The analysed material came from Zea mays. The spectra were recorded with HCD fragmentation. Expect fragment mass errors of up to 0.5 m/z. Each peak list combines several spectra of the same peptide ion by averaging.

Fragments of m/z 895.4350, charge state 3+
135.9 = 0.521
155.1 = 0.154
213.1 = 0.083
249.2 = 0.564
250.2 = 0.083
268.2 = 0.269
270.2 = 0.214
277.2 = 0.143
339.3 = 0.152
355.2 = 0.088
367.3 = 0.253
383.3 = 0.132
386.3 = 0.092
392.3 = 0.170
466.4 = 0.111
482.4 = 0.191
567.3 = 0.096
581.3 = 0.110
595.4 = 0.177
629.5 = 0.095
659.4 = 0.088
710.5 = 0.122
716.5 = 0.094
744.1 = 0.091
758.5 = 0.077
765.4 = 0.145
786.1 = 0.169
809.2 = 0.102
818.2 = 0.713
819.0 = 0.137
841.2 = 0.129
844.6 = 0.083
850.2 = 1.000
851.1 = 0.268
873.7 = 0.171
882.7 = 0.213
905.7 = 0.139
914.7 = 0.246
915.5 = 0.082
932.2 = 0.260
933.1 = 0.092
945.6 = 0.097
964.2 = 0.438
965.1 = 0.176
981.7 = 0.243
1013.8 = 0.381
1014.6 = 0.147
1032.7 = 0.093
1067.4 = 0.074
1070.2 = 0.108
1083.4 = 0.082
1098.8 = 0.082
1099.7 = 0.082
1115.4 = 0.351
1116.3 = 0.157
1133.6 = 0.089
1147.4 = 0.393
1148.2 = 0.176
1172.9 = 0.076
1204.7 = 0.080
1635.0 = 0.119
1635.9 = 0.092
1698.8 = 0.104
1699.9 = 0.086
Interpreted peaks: 386.3: y4, 629.5: y6, 716.5: y7, 844.6: y8, 945.6: y9, 1032.7: y10, 1133.6: y11, 1698.8: y16, 850.2: y16 2+, 914.7: y17 2+, 964.2: y18 2+, 1013.8: y19 2+, 1070.2: y20 2+, 1098.8: y21 2+, 1147.4: y22 2+, 765.4: y22 3+, 1204.7: y23 2+, 277.2: b2, 392.3: b3, 758.5: b7, 1083.4: b10, 818.2: b15-H2O 2+, 249.2: a2, 567.3: y16 3+ or y11 2+, 659.4: b6 or b12 2+, 135.9: immonium Y, 1699.9: y16 isotope
Proposed peptides:
1. YIDPGLVVEPM[+15.9949]SSM[+15.9949]TSTQSSRPAAK 99%
Mods: oxidation on M11 and oxidation on M14
Calculated monoisotopic mass: 2683.2833 Da
Matched intensity: 52%